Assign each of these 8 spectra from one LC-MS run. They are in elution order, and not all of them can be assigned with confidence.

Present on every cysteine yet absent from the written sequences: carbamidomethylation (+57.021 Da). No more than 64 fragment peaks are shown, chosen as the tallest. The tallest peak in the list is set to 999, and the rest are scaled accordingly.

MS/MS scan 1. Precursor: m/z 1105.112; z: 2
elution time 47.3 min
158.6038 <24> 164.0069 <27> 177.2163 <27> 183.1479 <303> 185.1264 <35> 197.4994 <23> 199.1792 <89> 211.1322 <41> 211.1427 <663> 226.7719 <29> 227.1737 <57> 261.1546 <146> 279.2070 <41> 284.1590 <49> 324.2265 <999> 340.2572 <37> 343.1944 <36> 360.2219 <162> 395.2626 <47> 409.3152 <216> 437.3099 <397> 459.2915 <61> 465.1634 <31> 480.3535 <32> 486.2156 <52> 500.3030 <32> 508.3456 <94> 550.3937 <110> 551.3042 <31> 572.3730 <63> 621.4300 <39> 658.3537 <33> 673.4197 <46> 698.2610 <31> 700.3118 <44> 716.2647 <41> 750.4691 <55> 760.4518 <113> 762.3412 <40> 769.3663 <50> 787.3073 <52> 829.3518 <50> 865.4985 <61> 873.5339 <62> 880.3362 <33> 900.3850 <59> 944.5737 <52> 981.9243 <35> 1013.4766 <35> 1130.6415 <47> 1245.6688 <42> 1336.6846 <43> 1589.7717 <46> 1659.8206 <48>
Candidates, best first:
1. PLLIIAEDVDGEALSTLVVNK (confidence 0.99)
Modified residues: none | Share of listed intensity explained: 78%
Matched peaks:
158.6038 <24>(?) 164.0069 <27>(?) 177.2163 <27>(?) 183.1479 <303>(a2) 185.1264 <35>(internal IA) 197.4994 <23>(?) 199.1792 <89>(internal LL-CO) 211.1322 <41>(?) 211.1427 <663>(b2) 226.7719 <29>(?) 227.1737 <57>(internal LL) 261.1546 <146>(y2) 279.2070 <41>(?) 284.1590 <49>(?) 324.2265 <999>(b3) 340.2572 <37>(internal LLI) 343.1944 <36>(y3-NH3) 360.2219 <162>(y3) 395.2626 <47>(?) 409.3152 <216>(a4) 437.3099 <397>(b4) 459.2915 <61>(y4) 465.1634 <31>(?) 480.3535 <32>(?) 486.2156 <52>(?) 500.3030 <32>(?) 508.3456 <94>(?) 550.3937 <110>(b5) 551.3042 <31>(?) 572.3730 <63>(y5) 621.4300 <39>(b6) 658.3537 <33>(?) 673.4197 <46>(y6) 698.2610 <31>(?) 700.3118 <44>(?) 716.2647 <41>(?) 750.4691 <55>(b7) 760.4518 <113>(y7) 762.3412 <40>(?) 769.3663 <50>(?) 787.3073 <52>(?) 829.3518 <50>(?) 865.4985 <61>(b8) 873.5339 <62>(y8) 880.3362 <33>(?) 900.3850 <59>(?) 944.5737 <52>(y9) 981.9243 <35>(?) 1013.4766 <35>(?) 1130.6415 <47>(y11) 1245.6688 <42>(y12) 1336.6846 <43>(b13) 1589.7717 <46>(?) 1659.8206 <48>(y16)

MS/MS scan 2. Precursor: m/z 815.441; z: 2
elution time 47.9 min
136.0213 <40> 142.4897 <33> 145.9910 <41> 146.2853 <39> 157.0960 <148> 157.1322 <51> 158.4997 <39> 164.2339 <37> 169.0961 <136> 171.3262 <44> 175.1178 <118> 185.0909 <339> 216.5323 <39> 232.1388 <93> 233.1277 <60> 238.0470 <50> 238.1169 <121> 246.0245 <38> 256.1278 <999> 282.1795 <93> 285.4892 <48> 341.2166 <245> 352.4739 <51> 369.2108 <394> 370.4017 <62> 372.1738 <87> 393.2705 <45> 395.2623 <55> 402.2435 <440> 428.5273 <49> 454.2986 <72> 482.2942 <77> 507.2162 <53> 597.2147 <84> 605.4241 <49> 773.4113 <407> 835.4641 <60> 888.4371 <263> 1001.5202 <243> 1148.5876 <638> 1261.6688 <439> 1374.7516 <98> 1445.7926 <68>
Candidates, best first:
1. SPAIIFIDE(+14.02)IDAVGR (confidence 0.80)
2. SPAIIFIDEID(+14.02)AVGR (confidence 0.05)
Matched peaks (first sequence):
136.0213 <40>(?) 142.4897 <33>(?) 145.9910 <41>(?) 146.2853 <39>(?) 157.0960 <148>(a2) 157.1322 <51>(?) 158.4997 <39>(?) 164.2339 <37>(?) 169.0961 <136>(internal PA) 171.3262 <44>(?) 175.1178 <118>(y1) 185.0909 <339>(b2) 216.5323 <39>(?) 232.1388 <93>(y2) 233.1277 <60>(?) 238.0470 <50>(?) 238.1169 <121>(b3-H2O) 246.0245 <38>(?) 256.1278 <999>(b3) 282.1795 <93>(internal PAI) 285.4892 <48>(?) 341.2166 <245>(a4) 352.4739 <51>(?) 369.2108 <394>(b4) 370.4017 <62>(?) 372.1738 <87>(internal IDE(+14.02)) 393.2705 <45>(?) 395.2623 <55>(internal PAII) 402.2435 <440>(y4) 428.5273 <49>(?) 454.2986 <72>(a5) 482.2942 <77>(b5) 507.2162 <53>(?) 597.2147 <84>(?) 605.4241 <49>(?) 773.4113 <407>(y7) 835.4641 <60>(?) 888.4371 <263>(y8) 1001.5202 <243>(y9) 1148.5876 <638>(y10) 1261.6688 <439>(y11) 1374.7516 <98>(y12) 1445.7926 <68>(y13)

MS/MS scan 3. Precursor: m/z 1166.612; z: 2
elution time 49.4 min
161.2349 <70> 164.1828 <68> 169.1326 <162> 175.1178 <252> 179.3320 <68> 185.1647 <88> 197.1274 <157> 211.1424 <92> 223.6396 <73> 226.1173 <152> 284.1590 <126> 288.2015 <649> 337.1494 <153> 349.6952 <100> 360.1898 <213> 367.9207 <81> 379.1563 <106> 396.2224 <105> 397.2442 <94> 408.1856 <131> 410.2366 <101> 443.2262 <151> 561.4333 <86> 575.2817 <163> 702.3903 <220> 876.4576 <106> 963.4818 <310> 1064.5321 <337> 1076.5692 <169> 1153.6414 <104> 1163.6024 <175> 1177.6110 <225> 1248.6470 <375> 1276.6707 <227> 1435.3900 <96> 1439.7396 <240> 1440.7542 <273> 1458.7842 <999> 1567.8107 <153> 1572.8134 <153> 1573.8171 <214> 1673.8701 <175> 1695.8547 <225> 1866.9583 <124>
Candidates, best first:
1. IQGPAAVQQYLVNE(+14.02)IQEVYR (confidence 0.20)
2. IQGPAAVQQYLVNEIQE(+14.02)VYR (confidence 0.20)
Matched peaks (first sequence):
161.2349 <70>(?) 164.1828 <68>(?) 169.1326 <162>(?) 175.1178 <252>(y1) 179.3320 <68>(?) 185.1647 <88>(?) 197.1274 <157>(?) 211.1424 <92>(?) 223.6396 <73>(?) 226.1173 <152>(internal GPA) 284.1590 <126>(?) 288.2015 <649>(?) 337.1494 <153>(?) 349.6952 <100>(?) 360.1898 <213>(?) 367.9207 <81>(?) 379.1563 <106>(?) 396.2224 <105>(b4) 397.2442 <94>(?) 408.1856 <131>(?) 410.2366 <101>(?) 443.2262 <151>(?) 561.4333 <86>(?) 575.2817 <163>(?) 702.3903 <220>(?) 876.4576 <106>(b9-NH3) 963.4818 <310>(?) 1064.5321 <337>(y8) 1076.5692 <169>(?) 1153.6414 <104>(?) 1163.6024 <175>(y9) 1177.6110 <225>(?) 1248.6470 <375>(?) 1276.6707 <227>(y10) 1435.3900 <96>(?) 1439.7396 <240>(y11) 1440.7542 <273>(y11 isotope) 1458.7842 <999>(?) 1567.8107 <153>(y12) 1572.8134 <153>(?) 1573.8171 <214>(?) 1673.8701 <175>(?) 1695.8547 <225>(y13) 1866.9583 <124>(?)

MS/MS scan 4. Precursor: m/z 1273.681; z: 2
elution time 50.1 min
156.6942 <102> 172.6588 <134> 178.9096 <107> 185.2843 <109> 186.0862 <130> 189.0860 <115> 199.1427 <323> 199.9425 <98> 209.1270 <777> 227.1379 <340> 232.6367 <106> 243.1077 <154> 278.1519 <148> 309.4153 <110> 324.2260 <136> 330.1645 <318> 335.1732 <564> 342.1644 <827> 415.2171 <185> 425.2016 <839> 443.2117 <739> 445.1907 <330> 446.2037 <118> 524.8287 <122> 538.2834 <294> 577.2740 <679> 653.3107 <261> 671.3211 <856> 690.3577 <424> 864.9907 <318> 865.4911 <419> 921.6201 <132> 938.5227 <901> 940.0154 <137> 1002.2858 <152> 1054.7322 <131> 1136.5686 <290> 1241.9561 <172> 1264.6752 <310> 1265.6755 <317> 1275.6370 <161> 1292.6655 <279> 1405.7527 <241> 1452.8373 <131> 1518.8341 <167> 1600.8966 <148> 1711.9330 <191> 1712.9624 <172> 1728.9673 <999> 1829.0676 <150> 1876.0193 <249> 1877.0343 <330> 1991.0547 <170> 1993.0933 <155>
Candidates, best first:
1. (+42.01)-LADTLDFPLLIRPSYVLGGQGMK (confidence 0.90)
Modified residues: acetylation on the N-terminus | Share of listed intensity explained: 79%
Matched peaks:
156.6942 <102>(?) 172.6588 <134>(?) 178.9096 <107>(?) 185.2843 <109>(?) 186.0862 <130>(internal GQ) 189.0860 <115>(?) 199.1427 <323>(a2) 199.9425 <98>(?) 209.1270 <777>(b2-H2O) 227.1379 <340>(b2) 232.6367 <106>(?) 243.1077 <154>(internal GGQ) 278.1519 <148>(y2) 309.4153 <110>(?) 324.2260 <136>(internal PLL) 330.1645 <318>(internal DTL) 335.1732 <564>(y3) 342.1644 <827>(b3) 415.2171 <185>(a4) 425.2016 <839>(b4-H2O) 443.2117 <739>(b4) 445.1907 <330>(internal DTLD) 446.2037 <118>(y4-NH3) 524.8287 <122>(?) 538.2834 <294>(b5-H2O) 577.2740 <679>(y6) 653.3107 <261>(b6-H2O) 671.3211 <856>(b6) 690.3577 <424>(y7) 864.9907 <318>(y16++) 865.4911 <419>(y16++ isotope) 921.6201 <132>(?) 938.5227 <901>(y17++) 940.0154 <137>(?) 1002.2858 <152>(?) 1054.7322 <131>(?) 1136.5686 <290>(y11) 1241.9561 <172>(?) 1264.6752 <310>(parent-H2O++) 1265.6755 <317>(?) 1275.6370 <161>(y12-NH3) 1292.6655 <279>(y12) 1405.7527 <241>(y13) 1452.8373 <131>(?) 1518.8341 <167>(y14) 1600.8966 <148>(?) 1711.9330 <191>(y16-NH3) 1712.9624 <172>(?) 1728.9673 <999>(y16) 1829.0676 <150>(?) 1876.0193 <249>(?) 1877.0343 <330>(?) 1991.0547 <170>(y18) 1993.0933 <155>(?)

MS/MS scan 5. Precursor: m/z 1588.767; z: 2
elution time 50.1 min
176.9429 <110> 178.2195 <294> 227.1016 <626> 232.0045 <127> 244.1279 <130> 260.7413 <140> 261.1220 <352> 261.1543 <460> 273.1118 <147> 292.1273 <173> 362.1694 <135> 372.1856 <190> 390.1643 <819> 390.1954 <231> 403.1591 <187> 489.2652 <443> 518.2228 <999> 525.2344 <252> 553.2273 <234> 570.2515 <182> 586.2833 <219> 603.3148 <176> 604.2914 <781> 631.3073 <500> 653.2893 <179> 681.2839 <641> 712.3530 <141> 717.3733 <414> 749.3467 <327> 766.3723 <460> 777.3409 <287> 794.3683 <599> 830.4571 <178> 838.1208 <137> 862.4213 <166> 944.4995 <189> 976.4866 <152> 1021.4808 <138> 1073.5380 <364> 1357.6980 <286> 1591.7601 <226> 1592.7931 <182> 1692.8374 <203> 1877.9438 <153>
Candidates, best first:
1. YPEYQIYNLDALTYAGNLENIIDVENK via the M+1 peak (confidence 0.95)
Modified residues: none | Share of listed intensity explained: 78%
Matched peaks:
176.9429 <110>(?) 178.2195 <294>(?) 227.1016 <626>(internal PE) 232.0045 <127>(?) 244.1279 <130>(y2-NH3) 260.7413 <140>(?) 261.1220 <352>(b2) 261.1543 <460>(y2) 273.1118 <147>(?) 292.1273 <173>(internal YQ) 362.1694 <135>(a3) 372.1856 <190>(y3-H2O) 390.1643 <819>(b3) 390.1954 <231>(y3) 403.1591 <187>(?) 489.2652 <443>(y4) 518.2228 <999>(internal PEYQ) 525.2344 <252>(a4) 553.2273 <234>(b4) 570.2515 <182>(?) 586.2833 <219>(y5-H2O) 603.3148 <176>(?) 604.2914 <781>(y5) 631.3073 <500>(internal PEYQI) 653.2893 <179>(a5) 681.2839 <641>(b5) 712.3530 <141>(?) 717.3733 <414>(y6) 749.3467 <327>(?) 766.3723 <460>(a6) 777.3409 <287>(b6-NH3) 794.3683 <599>(b6) 830.4571 <178>(y7) 838.1208 <137>(?) 862.4213 <166>(?) 944.4995 <189>(y8) 976.4866 <152>(?) 1021.4808 <138>(?) 1073.5380 <364>(y9) 1357.6980 <286>(y12) 1591.7601 <226>(?) 1592.7931 <182>(?) 1692.8374 <203>(y15) 1877.9438 <153>(?)

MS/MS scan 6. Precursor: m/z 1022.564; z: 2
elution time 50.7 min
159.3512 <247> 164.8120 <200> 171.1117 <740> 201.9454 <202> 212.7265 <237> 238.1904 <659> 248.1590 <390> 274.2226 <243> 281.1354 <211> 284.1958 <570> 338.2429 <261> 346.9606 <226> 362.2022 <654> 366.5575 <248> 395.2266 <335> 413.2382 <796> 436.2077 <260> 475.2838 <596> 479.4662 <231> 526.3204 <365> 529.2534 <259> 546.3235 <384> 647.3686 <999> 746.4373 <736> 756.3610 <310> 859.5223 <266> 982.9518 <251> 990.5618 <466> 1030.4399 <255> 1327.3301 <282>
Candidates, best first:
1. (+42.01)-IKELVDNSLMLVTALNTK (confidence 0.75)
2. IK(+42.01)ELVDNSLMLVTALNTK (confidence 0.05)
Matched peaks (first sequence):
159.3512 <247>(?) 164.8120 <200>(?) 171.1117 <740>(?) 201.9454 <202>(?) 212.7265 <237>(?) 238.1904 <659>(?) 248.1590 <390>(y2) 274.2226 <243>(?) 281.1354 <211>(?) 284.1958 <570>(b2) 338.2429 <261>(?) 346.9606 <226>(?) 362.2022 <654>(y3) 366.5575 <248>(?) 395.2266 <335>(b3-H2O) 413.2382 <796>(b3) 436.2077 <260>(?) 475.2838 <596>(y4) 479.4662 <231>(?) 526.3204 <365>(b4) 529.2534 <259>(?) 546.3235 <384>(y5) 647.3686 <999>(y6) 746.4373 <736>(y7) 756.3610 <310>(?) 859.5223 <266>(y8) 982.9518 <251>(?) 990.5618 <466>(y9) 1030.4399 <255>(?) 1327.3301 <282>(?)

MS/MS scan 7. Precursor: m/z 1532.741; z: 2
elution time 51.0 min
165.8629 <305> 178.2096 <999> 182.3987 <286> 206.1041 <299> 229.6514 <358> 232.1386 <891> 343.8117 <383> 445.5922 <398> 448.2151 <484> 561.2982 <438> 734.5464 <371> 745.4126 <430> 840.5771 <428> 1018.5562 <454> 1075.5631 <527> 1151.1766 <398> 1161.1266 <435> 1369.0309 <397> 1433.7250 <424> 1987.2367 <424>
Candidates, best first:
1. GGPGMQEMLAPTSLIM(+15.99)GMGLGSSVALITDGR via the M+1 peak (confidence 0.25)
2. GGPGMQEM(+15.99)LAPTSLIMGMGLGSSVALITDGR via the M+1 peak (confidence 0.15)
3. GGPGM(+15.99)QEMLAPTSLIMGMGLGSSVALITDGR via the M+1 peak (confidence 0.10)
Matched peaks (first sequence):
165.8629 <305>(?) 178.2096 <999>(?) 182.3987 <286>(?) 206.1041 <299>(?) 229.6514 <358>(?) 232.1386 <891>(y2) 343.8117 <383>(?) 445.5922 <398>(?) 448.2151 <484>(y4) 561.2982 <438>(y5) 734.5464 <371>(?) 745.4126 <430>(y7) 840.5771 <428>(?) 1018.5562 <454>(y10) 1075.5631 <527>(y11) 1151.1766 <398>(?) 1161.1266 <435>(?) 1369.0309 <397>(?) 1433.7250 <424>(y15) 1987.2367 <424>(?)

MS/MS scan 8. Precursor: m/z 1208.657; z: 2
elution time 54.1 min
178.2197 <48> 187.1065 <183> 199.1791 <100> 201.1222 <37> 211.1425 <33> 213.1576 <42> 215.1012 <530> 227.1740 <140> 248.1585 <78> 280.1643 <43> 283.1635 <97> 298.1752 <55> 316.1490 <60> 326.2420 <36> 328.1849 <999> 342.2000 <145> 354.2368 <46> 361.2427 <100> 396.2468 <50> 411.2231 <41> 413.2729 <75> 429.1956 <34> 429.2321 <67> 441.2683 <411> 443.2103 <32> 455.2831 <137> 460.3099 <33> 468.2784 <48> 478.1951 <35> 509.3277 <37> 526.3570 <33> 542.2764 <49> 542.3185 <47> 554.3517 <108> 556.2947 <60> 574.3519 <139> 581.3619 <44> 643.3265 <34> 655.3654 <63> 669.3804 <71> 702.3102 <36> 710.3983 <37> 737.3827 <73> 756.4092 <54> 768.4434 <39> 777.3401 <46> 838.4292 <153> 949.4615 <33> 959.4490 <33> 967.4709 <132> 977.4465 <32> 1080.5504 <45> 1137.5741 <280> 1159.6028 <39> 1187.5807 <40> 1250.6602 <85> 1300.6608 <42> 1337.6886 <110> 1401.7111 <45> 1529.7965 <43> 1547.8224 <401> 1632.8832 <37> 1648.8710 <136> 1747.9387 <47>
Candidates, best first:
1. DVLLLDVTPLSLGIETM(+31.99)GGVLTK (confidence 0.90)
Modified residues: dioxidation on M17 | Share of listed intensity explained: 82%
Matched peaks:
178.2197 <48>(?) 187.1065 <183>(a2) 199.1791 <100>(internal LL-CO) 201.1222 <37>(internal VT) 211.1425 <33>(internal PL) 213.1576 <42>(internal VL) 215.1012 <530>(b2) 227.1740 <140>(internal LL) 248.1585 <78>(y2) 280.1643 <43>(internal VTP-H2O) 283.1635 <97>(?) 298.1752 <55>(internal VTP) 316.1490 <60>(internal DVT) 326.2420 <36>(internal VLL) 328.1849 <999>(b3) 342.2000 <145>(internal LLD) 354.2368 <46>(?) 361.2427 <100>(y3) 396.2468 <50>(?) 411.2231 <41>(?) 413.2729 <75>(a4) 429.1956 <34>(?) 429.2321 <67>(internal LDVT) 441.2683 <411>(b4) 443.2103 <32>(?) 455.2831 <137>(internal LLLD) 460.3099 <33>(y4) 468.2784 <48>(internal PLSLG) 478.1951 <35>(?) 509.3277 <37>(?) 526.3570 <33>(a5) 542.2764 <49>(?) 542.3185 <47>(?) 554.3517 <108>(b5) 556.2947 <60>(?) 574.3519 <139>(y6) 581.3619 <44>(internal PLSLGI) 643.3265 <34>(?) 655.3654 <63>(?) 669.3804 <71>(b6) 702.3102 <36>(?) 710.3983 <37>(?) 737.3827 <73>(y7) 756.4092 <54>(?) 768.4434 <39>(b7) 777.3401 <46>(?) 838.4292 <153>(y8) 949.4615 <33>(y9-H2O) 959.4490 <33>(?) 967.4709 <132>(y9) 977.4465 <32>(?) 1080.5504 <45>(y10) 1137.5741 <280>(y11) 1159.6028 <39>(?) 1187.5807 <40>(?) 1250.6602 <85>(y12) 1300.6608 <42>(?) 1337.6886 <110>(y13) 1401.7111 <45>(?) 1529.7965 <43>(?) 1547.8224 <401>(y15) 1632.8832 <37>(?) 1648.8710 <136>(y16) 1747.9387 <47>(y17)

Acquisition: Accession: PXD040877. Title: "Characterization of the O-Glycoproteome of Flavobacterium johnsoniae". Source organism: Flavobacterium johnsoniae UW101. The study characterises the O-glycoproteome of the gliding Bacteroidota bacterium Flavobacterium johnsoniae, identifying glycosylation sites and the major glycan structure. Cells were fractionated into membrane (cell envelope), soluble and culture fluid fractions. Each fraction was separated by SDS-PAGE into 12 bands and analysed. Conditions of this sample: strain: UW101; material: soluble fraction; extract: SDS-PAGE gel bands, trypsin digest. Protease for the digest: trypsin. Which instrument? Orbitrap Fusion Lumos.